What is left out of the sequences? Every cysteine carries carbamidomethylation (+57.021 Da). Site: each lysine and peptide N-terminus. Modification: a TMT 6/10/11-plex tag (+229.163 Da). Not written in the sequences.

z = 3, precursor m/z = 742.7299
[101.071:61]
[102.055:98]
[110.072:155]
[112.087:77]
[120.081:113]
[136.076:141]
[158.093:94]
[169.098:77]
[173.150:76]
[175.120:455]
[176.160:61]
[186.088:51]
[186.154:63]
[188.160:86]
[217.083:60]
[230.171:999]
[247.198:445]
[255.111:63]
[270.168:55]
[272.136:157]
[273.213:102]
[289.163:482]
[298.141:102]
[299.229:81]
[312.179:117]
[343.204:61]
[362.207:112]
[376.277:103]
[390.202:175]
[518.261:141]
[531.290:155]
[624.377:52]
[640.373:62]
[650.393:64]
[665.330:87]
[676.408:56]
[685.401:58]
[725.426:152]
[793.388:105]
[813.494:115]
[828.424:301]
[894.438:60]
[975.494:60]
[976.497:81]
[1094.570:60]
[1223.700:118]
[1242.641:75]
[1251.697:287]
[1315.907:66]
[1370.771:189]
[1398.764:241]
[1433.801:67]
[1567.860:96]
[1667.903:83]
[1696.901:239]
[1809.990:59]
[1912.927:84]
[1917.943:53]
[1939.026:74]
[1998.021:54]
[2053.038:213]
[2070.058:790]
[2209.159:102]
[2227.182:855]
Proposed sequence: CQFQTKFPAELENR
Match probability: 99%
PTMs: only the fixed ones
Calculated mass: 2225.1669 Da
Explained intensity: 47%
Source protein: Golgin subfamily A member 7 (GOLGA7, Q7Z5G4)
Protein positions: 24-37
Organism: Homo sapiens
Measured neutral mass: 2225.168 Da
Order taken from the database: P8-E10, L11-E12
Interpreted peaks: y1 (175.120), y2 (289.163), y4 (531.290), y7 (828.424), y8 (975.494), y10 (1433.801), b1 (390.202), b2 (518.261), b3 (665.330), b4 (793.388), b5 (894.438), b6 (1251.697), b7 (1398.764), y1-NH3 (158.093), y2-NH3 (272.136), a1 (362.207), a6 (1223.700), a7 (1370.771), internal PAE (298.141), immonium Q (101.071), immonium E (102.055), immonium R-NH3 (112.087), immonium F (120.081), whole tag (230.171)

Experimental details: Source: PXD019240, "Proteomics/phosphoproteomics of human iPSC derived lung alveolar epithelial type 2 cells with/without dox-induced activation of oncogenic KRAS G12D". Taxonomy: Homo sapiens. Proteolytic enzyme: trypsin. Data were collected on Q Exactive HF-X. Peaks come from MaxQuant's processed lists, in which most multiply charged fragments are given as 1+.